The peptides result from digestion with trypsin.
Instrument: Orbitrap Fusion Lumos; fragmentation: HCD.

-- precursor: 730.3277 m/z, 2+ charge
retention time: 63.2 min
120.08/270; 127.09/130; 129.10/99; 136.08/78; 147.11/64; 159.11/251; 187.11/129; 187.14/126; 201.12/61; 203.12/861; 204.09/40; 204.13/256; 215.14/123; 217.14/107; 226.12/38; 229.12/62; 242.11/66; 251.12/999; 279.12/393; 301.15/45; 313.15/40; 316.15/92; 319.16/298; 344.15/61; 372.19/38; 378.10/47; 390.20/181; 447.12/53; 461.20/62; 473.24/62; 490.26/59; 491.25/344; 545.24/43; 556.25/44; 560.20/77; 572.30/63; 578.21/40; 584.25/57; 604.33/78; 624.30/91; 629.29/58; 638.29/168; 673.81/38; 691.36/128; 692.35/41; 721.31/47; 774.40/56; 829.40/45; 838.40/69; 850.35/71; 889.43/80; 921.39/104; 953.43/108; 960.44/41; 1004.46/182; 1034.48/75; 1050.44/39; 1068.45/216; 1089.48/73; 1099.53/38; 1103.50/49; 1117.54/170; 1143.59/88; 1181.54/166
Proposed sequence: FMLDDM[Oxidation]SITAN[Deamidated]GK
Match confidence: 0.99
Chemical formula: C61H98N14O23S2
Mass error: +2.6 ppm
Explained intensity: 61%
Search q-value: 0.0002
Neutral mass: 1458.641 Da
Peak identities: a2 at 251.12, b2 at 279.12, y5 at 491.25, y3 at 319.16, imm F at 120.08, y2 at 204.13, y10 at 1068.45, y10-CH4SO at 1004.46, y4 at 390.20, y11-CH4SO at 1117.54, y11 at 1181.54, y2-NH3 at 187.11, y7 at 691.36, int. IT-CO at 187.14, int. IT at 215.14, y9 at 953.43, y1-H2O at 129.10, y9-CH4SO at 889.43, y6 at 604.33, y8 at 838.40, y1 at 147.11, int. LD at 229.12, y5-H2O at 473.24, int. SI at 201.12, int. LDD at 344.15, y8-CH4SO at 774.40, int. DDM[Oxidation] at 378.10, y3-H2O at 301.15, y10-H2O at 1050.44, y4-H2O at 372.19